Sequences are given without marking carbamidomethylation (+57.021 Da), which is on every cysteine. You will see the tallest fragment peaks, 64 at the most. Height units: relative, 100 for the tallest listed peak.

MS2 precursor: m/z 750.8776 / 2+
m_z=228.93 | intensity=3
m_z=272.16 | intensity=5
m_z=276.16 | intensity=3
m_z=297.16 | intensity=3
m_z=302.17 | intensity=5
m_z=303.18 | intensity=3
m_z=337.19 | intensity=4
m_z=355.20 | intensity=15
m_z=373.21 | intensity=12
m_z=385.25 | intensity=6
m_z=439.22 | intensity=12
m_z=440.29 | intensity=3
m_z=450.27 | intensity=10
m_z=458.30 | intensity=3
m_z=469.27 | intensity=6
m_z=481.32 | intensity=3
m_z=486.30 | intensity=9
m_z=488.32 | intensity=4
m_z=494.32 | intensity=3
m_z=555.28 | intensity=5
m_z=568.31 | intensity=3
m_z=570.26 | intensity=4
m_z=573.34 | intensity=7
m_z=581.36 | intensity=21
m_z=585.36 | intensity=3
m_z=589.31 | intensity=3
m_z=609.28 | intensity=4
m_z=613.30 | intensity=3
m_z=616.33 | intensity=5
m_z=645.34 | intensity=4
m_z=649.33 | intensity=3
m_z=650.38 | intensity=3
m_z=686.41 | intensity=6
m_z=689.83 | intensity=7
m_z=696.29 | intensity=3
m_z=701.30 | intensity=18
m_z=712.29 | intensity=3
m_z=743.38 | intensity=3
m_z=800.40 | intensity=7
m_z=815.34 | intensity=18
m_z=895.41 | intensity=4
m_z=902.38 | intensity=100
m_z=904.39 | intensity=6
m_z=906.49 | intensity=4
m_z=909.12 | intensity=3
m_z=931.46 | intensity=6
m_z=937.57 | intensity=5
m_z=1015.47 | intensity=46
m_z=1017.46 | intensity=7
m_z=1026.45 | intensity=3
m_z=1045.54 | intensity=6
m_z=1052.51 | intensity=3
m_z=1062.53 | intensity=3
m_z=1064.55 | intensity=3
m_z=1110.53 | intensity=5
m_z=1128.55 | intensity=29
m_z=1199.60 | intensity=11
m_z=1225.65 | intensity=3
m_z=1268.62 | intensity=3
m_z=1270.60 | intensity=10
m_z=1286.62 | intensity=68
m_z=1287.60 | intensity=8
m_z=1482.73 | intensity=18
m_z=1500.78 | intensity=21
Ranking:
#1 TLSALLSNMMYEK - secure
Mods: none
Molecular formula: C65H109N15O21S2
Theoretical neutral mass: 1499.7364 Da
Precursor mass error: +2.8 ppm
Intensity explained: 64%
Observed mass: 1499.741 Da
Assignments:
- 902.38: y7
- 1286.62: y11
- 1015.47: y8
- 1128.55: y9
- 581.36: b6-H2O
- 701.30: y5
- 815.34: y6
- 355.20: b4-H2O
- 439.22: y3
- 373.21: b4
- 1199.60: y10
- 486.30: b5
- 385.25: internal LSAL
- 686.41: b7
- 1110.53: y9-H2O
- 302.17: b3
- 570.26: y4
- 276.16: y2
- 1268.62: y11-H2O
- 1062.53: b10

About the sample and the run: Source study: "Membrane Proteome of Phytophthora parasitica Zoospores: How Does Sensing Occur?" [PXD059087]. The sample was prepared from Phytophthora nicotianae. For digestion, trypsin was used. Spectra from timsTOF Pro.